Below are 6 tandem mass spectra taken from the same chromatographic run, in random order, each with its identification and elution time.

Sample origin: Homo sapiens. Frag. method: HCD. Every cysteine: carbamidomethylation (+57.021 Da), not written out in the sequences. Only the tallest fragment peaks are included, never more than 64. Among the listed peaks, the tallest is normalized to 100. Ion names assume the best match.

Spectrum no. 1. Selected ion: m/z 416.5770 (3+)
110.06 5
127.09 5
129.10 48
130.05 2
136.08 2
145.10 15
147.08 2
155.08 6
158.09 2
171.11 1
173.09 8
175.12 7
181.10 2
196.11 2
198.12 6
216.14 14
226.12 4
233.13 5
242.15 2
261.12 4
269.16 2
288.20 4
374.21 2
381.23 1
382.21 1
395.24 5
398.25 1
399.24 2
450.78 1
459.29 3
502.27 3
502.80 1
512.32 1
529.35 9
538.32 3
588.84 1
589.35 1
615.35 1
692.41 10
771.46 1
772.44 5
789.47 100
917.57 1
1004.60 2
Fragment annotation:
* 175.12 = y1
* 288.20 = y2
* 529.35 = y4
* 692.41 = y5
* 789.47 = y6
* 395.24 = y6^2
* 459.29 = y7^2
* 1004.60 = y8
* 502.80 = y8^2
* 538.32 = y9^2
* 588.84 = y10^2
* 173.09 = b2
* 158.09 = y1-17
* 398.25 = y3-18
* 399.24 = y3-17
* 512.32 = y4-17
* 772.44 = y6-17
* 155.08 = b2-18
* 226.12 = b3-18
* 145.10 = a2
* 216.14 = a3
* 233.13 = internal PY-28
* 242.15 = internal LQ
* 261.12 = internal PY
* 374.21 = internal PYL
* 502.27 = internal PYLQ
* 615.35 = internal PYLQL
* 136.08 = Imm-Y
* 589.35 = y10^2 M+1
Ranking:
1. ATASKPYLQLR: 0.99
Eluted at 33.2 min

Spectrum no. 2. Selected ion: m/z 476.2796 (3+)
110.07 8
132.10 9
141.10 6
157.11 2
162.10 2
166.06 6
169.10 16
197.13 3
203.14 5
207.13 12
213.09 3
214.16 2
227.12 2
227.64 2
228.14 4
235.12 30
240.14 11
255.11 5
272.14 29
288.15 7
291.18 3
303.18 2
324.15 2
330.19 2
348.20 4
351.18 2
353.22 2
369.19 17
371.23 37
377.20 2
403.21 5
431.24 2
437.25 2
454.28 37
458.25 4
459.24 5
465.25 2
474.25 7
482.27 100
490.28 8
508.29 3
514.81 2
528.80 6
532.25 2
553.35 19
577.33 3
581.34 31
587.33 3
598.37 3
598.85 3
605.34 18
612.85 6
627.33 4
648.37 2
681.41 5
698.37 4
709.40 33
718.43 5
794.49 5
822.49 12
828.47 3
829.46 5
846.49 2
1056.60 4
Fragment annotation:
* 132.10 = y1
* 203.14 = y2
* 371.23 = y4
* 508.29 = y5
* 605.34 = y6
* 303.18 = y6^2
* 718.43 = y7
* 846.49 = y8
* 272.14 = b2
* 369.19 = b3
* 482.27 = b4
* 581.34 = b5
* 291.18 = b5^2
* 709.40 = b6
* 822.49 = b7
* 1056.60 = b9
* 528.80 = b9^2
* 577.33 = b10^2
* 612.85 = b11^2
* 648.37 = b12^2
* 353.22 = y4-18
* 829.46 = y8-17
* 255.11 = b2-17
* 351.18 = b3-18
* 465.25 = b4-17
* 454.28 = a4
* 553.35 = a5
* 681.41 = a6
* 794.49 = a7
* 141.10 = internal PA-28
* 169.10 = internal PA
* 207.13 = internal PH-28
* 213.09 = internal DP
* 228.14 = internal VQ
* 235.12 = internal PH
* 240.14 = internal PAA
* 348.20 = internal LPH
* 377.20 = internal HPAA
* 403.21 = internal PHPA
* 474.25 = internal PHPAA
* 110.07 = Imm-H
Ranking:
1. RDPLVQLPHPAAL: 0.99
Eluted at 46.6 min

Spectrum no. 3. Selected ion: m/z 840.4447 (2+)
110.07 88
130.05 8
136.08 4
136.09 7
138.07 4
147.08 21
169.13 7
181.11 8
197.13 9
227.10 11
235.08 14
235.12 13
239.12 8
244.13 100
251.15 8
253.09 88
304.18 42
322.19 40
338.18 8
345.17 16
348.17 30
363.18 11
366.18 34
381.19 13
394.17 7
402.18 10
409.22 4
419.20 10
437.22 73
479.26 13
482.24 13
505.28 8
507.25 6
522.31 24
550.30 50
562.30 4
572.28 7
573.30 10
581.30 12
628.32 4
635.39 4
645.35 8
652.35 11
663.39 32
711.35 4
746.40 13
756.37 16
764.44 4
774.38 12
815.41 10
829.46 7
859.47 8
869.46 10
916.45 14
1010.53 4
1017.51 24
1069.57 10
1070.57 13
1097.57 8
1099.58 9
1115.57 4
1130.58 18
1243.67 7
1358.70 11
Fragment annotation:
* 147.08 = y1
* 244.13 = y2
* 381.19 = y3
* 482.24 = y4
* 581.30 = y5
* 652.35 = y6
* 815.41 = y7
* 916.45 = y8
* 1017.51 = y9
* 1130.58 = y10
* 1243.67 = y11
* 1358.70 = y12
* 322.19 = b3
* 437.22 = b4
* 550.30 = b5
* 663.39 = b6
* 764.44 = b7
* 1099.58 = b10
* 130.05 = y1-17
* 227.10 = y2-17
* 363.18 = y3-18
* 304.18 = b3-18
* 419.20 = b4-18
* 1010.53 = b9-18
* 409.22 = a4
* 522.31 = a5
* 635.39 = a6
* 235.12 = internal HP
* 239.12 = internal TH
* 251.15 = internal LH
* 253.09 = internal HD
* 338.18 = internal VTH
* 366.18 = internal LHD
* 479.26 = internal LHDL
* 110.07 = Imm-H
* 136.08 = Imm-Y
Ranking:
1. ALHDLLTTYAVTHPQ: 0.99
Eluted at 44.4 min

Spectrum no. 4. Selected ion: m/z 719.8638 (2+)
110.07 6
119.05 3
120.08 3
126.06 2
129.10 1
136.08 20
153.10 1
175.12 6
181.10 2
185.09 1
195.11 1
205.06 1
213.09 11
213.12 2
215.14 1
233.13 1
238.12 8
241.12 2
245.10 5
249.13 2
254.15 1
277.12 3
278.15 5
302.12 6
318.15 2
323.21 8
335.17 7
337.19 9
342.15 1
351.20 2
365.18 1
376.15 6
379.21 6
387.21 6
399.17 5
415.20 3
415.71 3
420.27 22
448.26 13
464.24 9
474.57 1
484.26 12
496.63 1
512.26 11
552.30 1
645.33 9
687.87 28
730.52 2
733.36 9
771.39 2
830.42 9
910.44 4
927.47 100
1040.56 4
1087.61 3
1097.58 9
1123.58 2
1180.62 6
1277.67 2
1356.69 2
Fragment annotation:
* 175.12 = y1
* 379.21 = y3
* 830.42 = y7
* 415.71 = y7^2
* 927.47 = y8
* 464.24 = y8^2
* 1040.56 = y9
* 1097.58 = y10
* 195.11 = b2
* 342.15 = b3
* 399.17 = b4
* 512.26 = b5
* 910.44 = y8-17
* 1180.62 = y11-64
* 1277.67 = y12-64
* 278.15 = b3-64
* 335.17 = b4-64
* 448.26 = b5-64
* 484.26 = a5
* 687.87 = prec-64^2
* 205.06 = internal M[Oxidation]G
* 245.10 = internal PM[Oxidation]
* 249.13 = internal EF-28
* 277.12 = internal EF
* 302.12 = internal PM[Oxidation]G
* 318.15 = internal M[Oxidation]GL
* 415.20 = internal PM[Oxidation]GL
* 120.08 = Imm-F
Ranking:
1. PPM[Oxidation]GLPPPQEFGR: 0.99
Eluted at 47.1 min

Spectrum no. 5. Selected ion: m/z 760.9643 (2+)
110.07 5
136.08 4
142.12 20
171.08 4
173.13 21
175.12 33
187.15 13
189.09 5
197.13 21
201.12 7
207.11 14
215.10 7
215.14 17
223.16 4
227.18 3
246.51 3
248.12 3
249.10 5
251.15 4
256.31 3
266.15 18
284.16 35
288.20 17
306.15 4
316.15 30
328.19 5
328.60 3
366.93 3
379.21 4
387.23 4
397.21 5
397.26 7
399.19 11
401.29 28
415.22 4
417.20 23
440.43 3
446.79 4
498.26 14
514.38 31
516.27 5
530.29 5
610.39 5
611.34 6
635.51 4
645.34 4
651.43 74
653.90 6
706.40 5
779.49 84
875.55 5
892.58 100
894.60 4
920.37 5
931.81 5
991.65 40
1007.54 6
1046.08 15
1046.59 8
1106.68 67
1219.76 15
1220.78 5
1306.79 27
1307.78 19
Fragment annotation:
* 175.12 = y1
* 288.20 = y2
* 401.29 = y3
* 514.38 = y4
* 651.43 = y5
* 779.49 = y6
* 892.58 = y7
* 446.79 = y7^2
* 991.65 = y8
* 1106.68 = y9
* 1219.76 = y10
* 610.39 = y10^2
* 1306.79 = y11
* 653.90 = y11^2
* 215.14 = b2
* 530.29 = b5
* 875.55 = y7-17
* 197.13 = b2-18
* 284.16 = b3-18
* 611.34 = b6-18
* 187.15 = a2
* 171.08 = internal TS-18
* 173.13 = internal SL-28
* 189.09 = internal TS
* 201.12 = internal SL
* 215.10 = internal DV
* 223.16 = internal HI-28
* 227.18 = internal IL
* 251.15 = internal HI
* 316.15 = internal SLD
* 328.19 = internal LDV
* 379.21 = internal LQH
* 415.22 = internal SLDV
* 417.20 = internal TSLD
* 110.07 = Imm-H
Ranking:
1. ITSLDVLQHILIR: 0.99
Eluted at 60.6 min

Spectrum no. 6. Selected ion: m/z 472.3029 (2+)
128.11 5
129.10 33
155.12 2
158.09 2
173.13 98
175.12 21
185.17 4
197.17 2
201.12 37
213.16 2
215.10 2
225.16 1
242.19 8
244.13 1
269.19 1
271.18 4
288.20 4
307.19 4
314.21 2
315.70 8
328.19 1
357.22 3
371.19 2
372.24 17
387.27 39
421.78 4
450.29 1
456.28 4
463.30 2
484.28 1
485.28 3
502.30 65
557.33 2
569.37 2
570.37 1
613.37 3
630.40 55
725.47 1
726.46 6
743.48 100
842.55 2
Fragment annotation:
* 175.12 = y1
* 288.20 = y2
* 387.27 = y3
* 502.30 = y4
* 630.40 = y5
* 315.70 = y5^2
* 743.48 = y6
* 372.24 = y6^2
* 842.55 = y7
* 421.78 = y7^2
* 201.12 = b2
* 314.21 = b3
* 557.33 = b5
* 158.09 = y1-17
* 271.18 = y2-17
* 485.28 = y4-17
* 613.37 = y5-17
* 307.19 = y5-17^2
* 725.47 = y6-18
* 726.46 = y6-17
* 173.13 = a2
* 463.30 = prec-18^2
* 185.17 = internal VL-28
* 213.16 = internal VL
* 215.10 = internal DV
* 242.19 = internal LK
* 244.13 = internal KD
* 328.19 = internal DVL
* 357.22 = internal LKD
* 456.28 = internal VLKD
Ranking:
1. TVLKDVLR: 0.99
Eluted at 36.8 min